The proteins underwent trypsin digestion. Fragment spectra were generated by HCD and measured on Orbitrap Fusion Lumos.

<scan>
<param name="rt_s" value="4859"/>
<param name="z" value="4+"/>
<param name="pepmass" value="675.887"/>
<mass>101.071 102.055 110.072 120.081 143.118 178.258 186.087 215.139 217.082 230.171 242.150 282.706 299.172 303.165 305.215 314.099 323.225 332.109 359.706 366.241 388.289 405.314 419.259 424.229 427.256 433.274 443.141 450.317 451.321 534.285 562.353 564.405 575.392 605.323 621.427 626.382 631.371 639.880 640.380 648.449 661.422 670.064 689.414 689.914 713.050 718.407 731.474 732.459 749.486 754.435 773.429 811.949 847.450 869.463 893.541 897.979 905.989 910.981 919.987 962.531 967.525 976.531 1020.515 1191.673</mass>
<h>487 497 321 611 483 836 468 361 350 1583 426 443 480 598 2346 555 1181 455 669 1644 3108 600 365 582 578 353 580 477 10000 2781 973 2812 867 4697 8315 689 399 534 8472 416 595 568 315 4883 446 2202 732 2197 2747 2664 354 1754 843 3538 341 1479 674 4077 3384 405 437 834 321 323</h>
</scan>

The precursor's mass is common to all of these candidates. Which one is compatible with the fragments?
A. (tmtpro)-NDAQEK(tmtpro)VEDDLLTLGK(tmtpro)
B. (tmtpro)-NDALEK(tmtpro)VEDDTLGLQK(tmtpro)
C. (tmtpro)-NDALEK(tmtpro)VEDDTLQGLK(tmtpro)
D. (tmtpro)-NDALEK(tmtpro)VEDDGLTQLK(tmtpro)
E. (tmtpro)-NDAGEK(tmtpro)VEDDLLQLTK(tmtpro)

C, (tmtpro)-NDALEK(tmtpro)VEDDTLQGLK(tmtpro). Matched b and y fragment ions: 5 for A, 14 for B, 17 for C, 14 for D and 5 for E.

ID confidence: 99%
Explained peaks: 101.071 = imm(Q); 102.055 = imm(E); 186.087 = int. QG; 215.139 = int. TL; 217.082 = int. DT; 242.150 = int. LQ; 282.706 = y2++; 299.172 = int. LQG; 305.215 = cleaved tag; 314.099 = int. DDT-H2O; 332.109 = int. DDT; 419.259 = b1; 451.321 = y1; 534.285 = b2; 562.353 = int. EK(tmtpro); 564.405 = y2; 605.323 = b3; 621.427 = y3; 631.371 = b6-H2O++; 640.380 = b6++; 661.422 = int. EK(tmtpro)V; 689.914 = b7++; 718.407 = b4; 731.474 = y4-H2O; 732.459 = y4-NH3; 749.486 = y4; 754.435 = b8++; 811.949 = b9++; 847.450 = b5; 869.463 = b10++; 910.981 = b11-H2O++; 919.987 = b11++; 967.525 = b12-H2O++; 976.531 = b12++